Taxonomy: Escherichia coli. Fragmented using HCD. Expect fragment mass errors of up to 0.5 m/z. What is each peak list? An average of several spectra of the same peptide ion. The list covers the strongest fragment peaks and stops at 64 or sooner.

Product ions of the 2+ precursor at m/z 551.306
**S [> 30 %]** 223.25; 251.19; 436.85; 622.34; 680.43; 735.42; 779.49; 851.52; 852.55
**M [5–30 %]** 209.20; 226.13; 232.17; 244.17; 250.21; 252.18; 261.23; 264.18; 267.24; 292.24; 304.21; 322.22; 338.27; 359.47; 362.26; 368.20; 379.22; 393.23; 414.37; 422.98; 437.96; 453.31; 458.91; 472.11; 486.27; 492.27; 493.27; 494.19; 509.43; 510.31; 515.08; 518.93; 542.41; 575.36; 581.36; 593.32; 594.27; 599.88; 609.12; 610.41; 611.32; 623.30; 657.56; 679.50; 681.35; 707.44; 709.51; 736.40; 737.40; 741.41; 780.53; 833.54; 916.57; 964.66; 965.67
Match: HIAAVTFTNK [almost certain, 99%]
Mods: none; Matched intensity: 37%; Bond coverage: 8 of 9; Protein match: ATP-dependent DNA helicase Rep (rep, P09980); Species: Escherichia coli; Order not fixed by the main ion series: N9-K10
Peak assignments: 223.25 = a2, 244.17 = y2-NH3, 251.19 = b2, 261.23 = y2, 304.21 = b3-H2O, 322.22 = b3, 362.26 = y3, 393.23 = b4, 492.27 = b5 or y4-NH3, 509.43 = y4, 542.41 = parent-H2O²⁺, 575.36 = b6-H2O, 593.32 = b6 or y5-NH3, 610.41 = y5, 611.32 = y5 13C, 709.51 = y6, 780.53 = y7, 833.54 = y8-H2O, 851.52 = y8, 852.55 = y8 13C, 964.66 = y9, 965.67 = y9 13C